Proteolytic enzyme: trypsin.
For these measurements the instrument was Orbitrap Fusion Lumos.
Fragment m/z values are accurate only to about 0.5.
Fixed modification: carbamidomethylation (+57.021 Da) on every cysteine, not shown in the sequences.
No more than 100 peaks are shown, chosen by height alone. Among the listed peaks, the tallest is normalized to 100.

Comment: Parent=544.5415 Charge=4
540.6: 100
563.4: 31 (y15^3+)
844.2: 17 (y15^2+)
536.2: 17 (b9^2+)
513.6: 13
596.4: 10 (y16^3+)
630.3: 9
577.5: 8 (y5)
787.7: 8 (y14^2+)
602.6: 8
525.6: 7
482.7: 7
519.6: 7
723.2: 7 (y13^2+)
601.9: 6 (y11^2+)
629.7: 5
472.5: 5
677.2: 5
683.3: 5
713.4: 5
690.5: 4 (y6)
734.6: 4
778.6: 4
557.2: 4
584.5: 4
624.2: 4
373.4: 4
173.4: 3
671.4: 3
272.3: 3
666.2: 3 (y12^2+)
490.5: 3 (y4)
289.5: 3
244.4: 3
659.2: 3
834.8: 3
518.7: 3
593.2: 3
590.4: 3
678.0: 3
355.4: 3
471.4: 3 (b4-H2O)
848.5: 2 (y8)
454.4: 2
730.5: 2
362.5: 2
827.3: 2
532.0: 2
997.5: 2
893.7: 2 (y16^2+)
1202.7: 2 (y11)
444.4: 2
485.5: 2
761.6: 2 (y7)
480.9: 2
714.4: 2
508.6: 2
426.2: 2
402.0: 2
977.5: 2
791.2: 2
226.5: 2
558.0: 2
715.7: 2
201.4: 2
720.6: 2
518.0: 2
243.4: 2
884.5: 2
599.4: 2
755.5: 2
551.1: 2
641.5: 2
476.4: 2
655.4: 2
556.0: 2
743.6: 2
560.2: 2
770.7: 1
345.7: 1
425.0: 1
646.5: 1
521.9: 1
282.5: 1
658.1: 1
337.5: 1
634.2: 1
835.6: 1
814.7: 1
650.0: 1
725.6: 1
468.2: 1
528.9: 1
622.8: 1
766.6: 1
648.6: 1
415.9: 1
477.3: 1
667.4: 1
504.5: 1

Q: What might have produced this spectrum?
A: QCTVLENKPKESALSKSQK (confident, 99%)

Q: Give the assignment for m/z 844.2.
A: m/z 844.2 is labelled y15^2+, which refers to the last 15 residues (LENKPKESALSKSQK), charge 2+.